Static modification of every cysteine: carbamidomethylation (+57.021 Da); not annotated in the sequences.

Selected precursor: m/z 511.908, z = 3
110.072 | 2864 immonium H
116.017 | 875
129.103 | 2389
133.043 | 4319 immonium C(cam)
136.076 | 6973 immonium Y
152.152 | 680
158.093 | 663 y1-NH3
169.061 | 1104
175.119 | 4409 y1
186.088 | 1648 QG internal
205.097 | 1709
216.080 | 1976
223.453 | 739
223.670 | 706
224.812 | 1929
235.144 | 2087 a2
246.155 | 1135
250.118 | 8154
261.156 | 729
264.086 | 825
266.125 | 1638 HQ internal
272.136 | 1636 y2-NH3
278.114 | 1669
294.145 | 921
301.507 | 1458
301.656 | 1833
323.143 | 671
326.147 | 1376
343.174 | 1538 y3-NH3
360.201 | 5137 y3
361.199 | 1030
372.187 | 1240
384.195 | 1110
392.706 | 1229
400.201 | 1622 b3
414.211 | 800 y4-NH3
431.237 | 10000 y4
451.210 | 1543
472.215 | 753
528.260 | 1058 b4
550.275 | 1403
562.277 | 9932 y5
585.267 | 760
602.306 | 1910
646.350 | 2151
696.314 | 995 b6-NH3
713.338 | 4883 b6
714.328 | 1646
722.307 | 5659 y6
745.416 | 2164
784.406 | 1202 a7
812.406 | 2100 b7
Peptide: YVHQGQVCMAANR [99%]
Bonds covered: 8 of 12
Source protein: Aldehyde dehydrogenase family protein (OGH68_20345, A0ABY6I9A5)
Organism: Streptomyces peucetius
Precursor neutral mass: 1532.702 Da
Order taken from the database: Y1-H3, G5-Q6, A11-N12

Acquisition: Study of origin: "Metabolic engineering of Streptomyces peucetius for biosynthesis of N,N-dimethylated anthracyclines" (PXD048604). This sample is of Streptomyces peucetius subsp. caesius origin. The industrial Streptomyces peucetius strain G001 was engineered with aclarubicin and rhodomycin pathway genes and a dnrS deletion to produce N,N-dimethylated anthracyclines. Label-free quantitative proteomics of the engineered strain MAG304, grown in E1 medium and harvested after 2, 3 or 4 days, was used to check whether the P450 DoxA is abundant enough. Biomass lysed in SDS buffer, chloroform-methanol precipitation, RapiGest, DTT/iodoacetamide, trypsin digestion, StageTip C18 desalting; nanoLC (HSS T3 C18) on Q Exactive HF, positive DDA, MaxQuant LFQ. The sample was digested using trypsin. MS instrument: Q Exactive HF | fragmentation: HCD.